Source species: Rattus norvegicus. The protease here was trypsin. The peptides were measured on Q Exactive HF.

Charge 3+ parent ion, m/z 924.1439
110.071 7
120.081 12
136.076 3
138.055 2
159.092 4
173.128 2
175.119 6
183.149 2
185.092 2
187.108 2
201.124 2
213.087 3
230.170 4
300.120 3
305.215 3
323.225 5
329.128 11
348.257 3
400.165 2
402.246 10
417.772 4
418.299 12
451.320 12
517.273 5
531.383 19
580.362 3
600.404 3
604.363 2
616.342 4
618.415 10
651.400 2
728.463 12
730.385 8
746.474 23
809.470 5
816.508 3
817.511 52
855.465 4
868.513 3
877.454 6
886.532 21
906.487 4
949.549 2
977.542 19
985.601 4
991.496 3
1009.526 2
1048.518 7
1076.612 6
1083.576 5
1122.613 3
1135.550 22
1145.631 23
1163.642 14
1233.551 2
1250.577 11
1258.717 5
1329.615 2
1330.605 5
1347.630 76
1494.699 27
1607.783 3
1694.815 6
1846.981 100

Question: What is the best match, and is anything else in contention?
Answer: (tmtpro)-LISQAC(cam)VSIFPDSGNFNVDNIR
Conf.: 99%

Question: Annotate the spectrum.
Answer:
120.08 F immonium
173.13 internal-IS-CO
175.12 y1
185.09 internal-PD-CO
187.11 internal-VS
201.12 internal-IS
213.09 internal-PD
300.12 internal-PDS
305.22 tag ion
402.25 y3
418.30 b1
517.27 y4
531.38 b2
600.40 b3-H2O
616.34 y5
618.42 b3
728.46 b4-H2O
730.39 y6
746.47 b4
817.51 b5
877.45 y7
949.55 a6
977.54 b6
991.50 y8
1048.52 y9
1076.61 b7
1135.55 y10
1145.63 b8-H2O
1163.64 b8
1233.55 y11-NH3
1250.58 y11
1258.72 b9-H2O
1329.62 y12-H2O
1330.61 y12-NH3
1347.63 y12
1494.70 y13
1607.78 y14
1694.82 y15

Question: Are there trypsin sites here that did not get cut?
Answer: Count: 0.